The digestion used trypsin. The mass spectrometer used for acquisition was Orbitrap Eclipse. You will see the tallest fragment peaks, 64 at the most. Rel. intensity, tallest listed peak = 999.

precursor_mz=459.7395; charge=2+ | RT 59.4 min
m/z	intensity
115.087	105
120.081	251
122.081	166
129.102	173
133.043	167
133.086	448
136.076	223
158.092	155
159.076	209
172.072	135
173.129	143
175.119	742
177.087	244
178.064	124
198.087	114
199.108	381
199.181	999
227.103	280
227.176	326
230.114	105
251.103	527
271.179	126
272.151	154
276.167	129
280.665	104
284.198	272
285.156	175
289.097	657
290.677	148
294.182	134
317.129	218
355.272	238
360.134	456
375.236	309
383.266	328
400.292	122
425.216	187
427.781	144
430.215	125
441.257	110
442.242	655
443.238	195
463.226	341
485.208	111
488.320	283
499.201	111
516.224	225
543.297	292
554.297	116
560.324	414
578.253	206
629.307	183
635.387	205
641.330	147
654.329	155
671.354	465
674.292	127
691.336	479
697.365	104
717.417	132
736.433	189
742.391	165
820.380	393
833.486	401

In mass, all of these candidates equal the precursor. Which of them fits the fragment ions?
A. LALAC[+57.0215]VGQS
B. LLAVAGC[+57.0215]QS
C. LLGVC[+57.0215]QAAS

Chosen: C (LLGVC[+57.0215]QAAS). Matched b and y ions by option: 0 for A, 1 for B and 7 for C.

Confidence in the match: very strong
Labelled peaks:
- a(2), 199.181
- b(6), 671.354
- int. C[+57.0215]QA, 360.134
- b(4), 383.266
- b(2), 227.176
- b(5), 543.297
- b(3), 284.198
- y(2), 177.087
- a(4), 355.272
- int. GVC[+57.0215], 317.129
- y(2)-H2O, 159.076
- immonium C(cam), 133.043
- b(7), 742.391
- b(6)-NH3, 654.329
- y(7)-H2O, 674.292
- int. LGVC[+57.0215], 430.215
- y(3)-H2O, 230.114